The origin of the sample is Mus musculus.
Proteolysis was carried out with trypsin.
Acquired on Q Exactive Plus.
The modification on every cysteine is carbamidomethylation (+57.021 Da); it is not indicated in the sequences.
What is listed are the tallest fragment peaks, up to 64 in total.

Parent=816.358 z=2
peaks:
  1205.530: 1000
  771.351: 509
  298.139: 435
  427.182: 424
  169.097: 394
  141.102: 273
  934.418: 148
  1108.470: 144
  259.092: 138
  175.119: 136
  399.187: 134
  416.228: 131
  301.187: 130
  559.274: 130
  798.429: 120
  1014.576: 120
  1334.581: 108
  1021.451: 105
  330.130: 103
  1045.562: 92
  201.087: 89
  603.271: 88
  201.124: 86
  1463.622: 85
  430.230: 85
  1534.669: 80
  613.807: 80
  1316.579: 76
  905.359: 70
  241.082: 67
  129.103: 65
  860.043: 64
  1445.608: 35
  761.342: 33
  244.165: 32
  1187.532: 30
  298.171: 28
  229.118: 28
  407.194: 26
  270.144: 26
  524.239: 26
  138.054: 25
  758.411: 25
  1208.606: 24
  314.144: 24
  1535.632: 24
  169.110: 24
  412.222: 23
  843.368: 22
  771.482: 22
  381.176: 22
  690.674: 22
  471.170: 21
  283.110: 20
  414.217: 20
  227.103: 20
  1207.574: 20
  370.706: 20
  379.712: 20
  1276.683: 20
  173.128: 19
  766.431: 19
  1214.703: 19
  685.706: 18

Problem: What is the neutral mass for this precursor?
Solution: In daltons, 1630.701, from (m/z − 1.00728) × 2.

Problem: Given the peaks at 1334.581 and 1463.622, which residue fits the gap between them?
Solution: The step is 129.041; glutamate (E) has residue mass 129.043 and matches it.

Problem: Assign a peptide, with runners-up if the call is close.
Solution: PAEEPSSYPDEEGPK 99%

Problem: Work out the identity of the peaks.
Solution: 244.17 y2, 301.19 y3, 430.23 y4, 559.27 y5, 771.35 y7, 934.42 y8, 1021.45 y9, 1108.47 y10, 1205.53 y11, 603.27 y11^2+, 1334.58 y12, 1463.62 y13, 1534.67 y14, 169.10 b2, 298.14 b3, 427.18 b4, 524.24 b5, 129.10 y1-H2O, 412.22 y4-H2O, 1187.53 y11-H2O, 1316.58 y12-H2O, 1445.61 y13-H2O, 141.10 a2, 270.14 a3, 399.19 a4, 201.09 internal AE, 227.10 internal EP, 241.08 internal EE-H2O, 259.09 internal EE, 330.13 internal AEE, 471.17 internal PDEE

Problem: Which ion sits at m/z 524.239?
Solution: That peak, m/z 524.239, is b5: the first 5 residues (PAEEP), charge 1+.

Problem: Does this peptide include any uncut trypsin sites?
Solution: Zero.